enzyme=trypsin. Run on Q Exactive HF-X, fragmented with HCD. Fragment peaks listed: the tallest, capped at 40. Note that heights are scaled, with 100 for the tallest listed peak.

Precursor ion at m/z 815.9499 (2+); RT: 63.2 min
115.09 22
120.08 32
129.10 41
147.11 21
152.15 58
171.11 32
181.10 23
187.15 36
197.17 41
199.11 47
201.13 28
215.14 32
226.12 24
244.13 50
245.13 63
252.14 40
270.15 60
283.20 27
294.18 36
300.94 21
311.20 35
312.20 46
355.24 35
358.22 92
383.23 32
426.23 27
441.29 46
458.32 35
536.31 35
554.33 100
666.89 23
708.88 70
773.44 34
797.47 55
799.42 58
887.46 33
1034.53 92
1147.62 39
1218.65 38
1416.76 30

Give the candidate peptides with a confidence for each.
{"LTPTAIFESTYLFK": 0.99}

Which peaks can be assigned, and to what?
  147.11 y1
  294.18 y2
  887.46 y7
  1034.53 y8
  1147.62 y9
  1218.65 y10
  1416.76 y12
  708.88 y12 2+
  215.14 b2
  312.20 b3
  129.10 y1-H2O
  187.15 a2
  252.14 internal PTA-H2O
  270.15 internal PTA
  383.23 internal PTAI
  120.08 imm. F

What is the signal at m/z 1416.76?
Ion y12 is the peak at m/z 1416.76: the last 12 residues (PTAIFESTYLFK), charge 1+.

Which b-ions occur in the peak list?
b2 and b3.

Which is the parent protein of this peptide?
NAD(P)/FAD-dependent oxidoreductase (KIJ12_04595, A0A9Q3SXJ3, Leuconostoc gasicomitatum), residues 309 to 322; it is shared, with other genes numbering 1.